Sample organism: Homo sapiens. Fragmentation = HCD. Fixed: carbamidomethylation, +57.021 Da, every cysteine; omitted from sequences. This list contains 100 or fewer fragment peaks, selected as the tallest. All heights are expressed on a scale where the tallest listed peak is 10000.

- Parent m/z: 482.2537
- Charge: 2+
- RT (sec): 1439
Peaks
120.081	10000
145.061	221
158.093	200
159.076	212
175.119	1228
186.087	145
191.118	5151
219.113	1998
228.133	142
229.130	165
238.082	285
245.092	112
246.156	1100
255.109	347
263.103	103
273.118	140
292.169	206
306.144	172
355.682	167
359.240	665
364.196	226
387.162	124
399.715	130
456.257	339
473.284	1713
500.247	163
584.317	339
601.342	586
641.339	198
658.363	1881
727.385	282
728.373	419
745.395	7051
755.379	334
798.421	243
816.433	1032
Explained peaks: 120.081 immonium F, 745.395 y_7, 191.118 a_2, 219.113 b_2, 658.363 y_6, 473.284 y_4, 175.119 y_1, 246.156 y_2, 816.433 y_8, 359.240 y_3, 601.342 y_5, 728.373 y_7-NH3, 255.109 SGQ-H2O internal, 456.257 y_4-NH3, 584.317 y_5-NH3, 727.385 y_7-H2O, 798.421 y_8-H2O, 364.196 y_7-H2O(2+), 145.061 SG internal, 159.076 AS internal, 158.093 y_1-NH3, 641.339 y_6-NH3, 306.144 b_3, 229.130 y_2-NH3, 186.087 GQ internal, 228.133 NL internal, 273.118 SGQ internal, 399.715 y_8-H2O(2+), 387.162 SGQN internal
ID: FASGQNLAR
Confidence: 0.99
Matched intensity: 96%
Cleavages seen: 8 of 8
Source protein: Cytosol aminopeptidase (LAP3, P28838)
Observed mass: 962.493 Da
Order taken from the database: none